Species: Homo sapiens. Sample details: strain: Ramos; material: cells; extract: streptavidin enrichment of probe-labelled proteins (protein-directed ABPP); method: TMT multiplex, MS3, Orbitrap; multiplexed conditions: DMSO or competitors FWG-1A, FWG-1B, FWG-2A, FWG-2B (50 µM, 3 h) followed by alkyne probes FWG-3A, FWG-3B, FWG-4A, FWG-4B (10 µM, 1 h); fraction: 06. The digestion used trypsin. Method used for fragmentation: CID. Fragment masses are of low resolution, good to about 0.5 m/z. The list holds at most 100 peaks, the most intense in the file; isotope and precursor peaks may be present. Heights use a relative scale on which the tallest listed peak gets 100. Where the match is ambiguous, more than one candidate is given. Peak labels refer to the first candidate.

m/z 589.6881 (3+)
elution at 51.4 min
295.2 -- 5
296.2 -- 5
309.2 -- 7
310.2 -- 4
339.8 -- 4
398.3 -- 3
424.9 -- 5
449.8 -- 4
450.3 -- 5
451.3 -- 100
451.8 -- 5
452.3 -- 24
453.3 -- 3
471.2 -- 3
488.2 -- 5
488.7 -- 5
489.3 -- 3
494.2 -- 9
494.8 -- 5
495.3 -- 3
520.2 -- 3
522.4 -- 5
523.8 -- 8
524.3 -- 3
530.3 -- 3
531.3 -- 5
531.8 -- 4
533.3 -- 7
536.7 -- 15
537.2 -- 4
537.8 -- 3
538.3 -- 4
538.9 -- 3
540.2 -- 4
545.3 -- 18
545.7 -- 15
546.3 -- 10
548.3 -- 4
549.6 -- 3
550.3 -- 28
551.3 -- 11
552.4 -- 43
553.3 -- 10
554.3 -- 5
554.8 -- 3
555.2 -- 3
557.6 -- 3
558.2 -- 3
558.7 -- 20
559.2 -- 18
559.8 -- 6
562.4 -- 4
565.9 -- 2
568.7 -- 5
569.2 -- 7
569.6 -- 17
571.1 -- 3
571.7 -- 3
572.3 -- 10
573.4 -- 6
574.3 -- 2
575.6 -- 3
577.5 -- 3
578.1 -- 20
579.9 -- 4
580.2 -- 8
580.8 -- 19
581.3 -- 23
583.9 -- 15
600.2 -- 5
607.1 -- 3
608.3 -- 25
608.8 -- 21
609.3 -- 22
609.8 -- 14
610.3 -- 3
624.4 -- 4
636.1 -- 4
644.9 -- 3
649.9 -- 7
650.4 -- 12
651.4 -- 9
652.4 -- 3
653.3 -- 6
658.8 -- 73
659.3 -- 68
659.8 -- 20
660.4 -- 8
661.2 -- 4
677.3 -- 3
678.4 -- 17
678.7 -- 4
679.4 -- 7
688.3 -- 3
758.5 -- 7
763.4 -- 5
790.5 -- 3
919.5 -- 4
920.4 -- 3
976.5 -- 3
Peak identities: 451.3 -> y1 +K(tmtpro), 550.3 -> y2 +V, 678.4 -> y3 +Q, 548.3 -> b2 +DK(tmtpro), 677.3 -> b3 +E, 790.5 -> b4 +L, 919.5 -> b5 +E, 976.5 -> b6 +G, 545.3 -> b7(2+) +L, 658.8 -> b9(2+) +QV, 583.9 -> parent-H2O(3+), 551.3 -> y2 13C, 920.4 -> b5 13C
First choice: DK(tmtpro)ELEGLQVK(tmtpro)
Certainty: 99%
Modified residues: a TMTpro tag on K2 and a TMTpro tag on K10 | Chemical formula: C66[13C]14H137N15[15N]4O24 | Monoisotopic mass: 1766.0435 Da | Bonds covered: 8 of 9 | Protein: Alpha-taxilin (TXLNA, P40222) | Location: 454-463 | Species: Homo sapiens | Order not shown by the fragments: D1-K2